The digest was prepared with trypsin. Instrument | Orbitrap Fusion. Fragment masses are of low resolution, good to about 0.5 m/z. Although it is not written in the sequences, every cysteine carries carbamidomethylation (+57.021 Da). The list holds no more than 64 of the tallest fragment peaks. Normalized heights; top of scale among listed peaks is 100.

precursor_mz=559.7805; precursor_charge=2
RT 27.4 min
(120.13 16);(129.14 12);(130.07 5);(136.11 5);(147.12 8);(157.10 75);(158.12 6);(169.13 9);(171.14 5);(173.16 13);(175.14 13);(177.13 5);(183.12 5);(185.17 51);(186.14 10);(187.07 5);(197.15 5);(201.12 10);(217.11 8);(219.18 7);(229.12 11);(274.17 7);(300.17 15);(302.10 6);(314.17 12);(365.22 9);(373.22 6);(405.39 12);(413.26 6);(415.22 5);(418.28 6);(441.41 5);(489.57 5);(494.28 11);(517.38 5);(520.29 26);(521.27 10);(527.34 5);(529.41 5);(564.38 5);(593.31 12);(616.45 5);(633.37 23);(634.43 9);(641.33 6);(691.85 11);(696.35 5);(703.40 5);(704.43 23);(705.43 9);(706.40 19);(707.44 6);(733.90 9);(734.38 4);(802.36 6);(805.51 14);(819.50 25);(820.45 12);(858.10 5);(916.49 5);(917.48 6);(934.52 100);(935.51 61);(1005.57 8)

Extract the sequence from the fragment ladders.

Precursor (2+) at m/z 559.7805: neutral mass 1117.546 Da.

The y series is read from the C-terminus and starts from water plus a proton (19.018):
y1 175.14: +156.12 = R
y2 274.17: +99.03 = V
y3 405.39: +131.22 = M
y4 520.29: +114.90 = D
y5 633.37: +113.08 = L/I
y6 704.43: +71.06 = A
y7 819.50: +115.07 = D
y8 934.52: +115.02 = D
Intact peptide (MH+) less the final y ion: 184.03 = a mass that would fit A + L/I, or P + S

From the N-terminus, the b series, with one proton (1.007) as its origin:
b2 185.17: +184.16 = a mass that would fit A + L/I, or P + S
b3 300.17: +115.00 = D
b4 415.22: +115.05 = D

Together the steps give [184.16 Da]DDALDMVR, with each open stretch written as its mass. Mass does not tell L from I, so L stands for either.

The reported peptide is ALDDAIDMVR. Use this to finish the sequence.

184.16: AL, 184.121 by calculation
Total: 1117.544 Da calculated, 1117.546 Da from the precursor.

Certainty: secure
Annotated peaks: {"934.52": "y8", "157.10": "a2 or y1-H2O", "935.51": "y8 13C", "185.17": "b2", "520.29": "y4", "819.50": "y7", "704.43": "y6", "633.37": "y5", "300.17": "b3", "175.14": "y1", "820.45": "y7 13C", "405.39": "y3", "521.27": "y4 13C", "634.43": "y5 13C", "705.43": "y6 13C", "274.17": "y2", "802.36": "y7-NH3", "917.48": "y8-NH3", "415.22": "b4", "696.35": "b7-H2O"}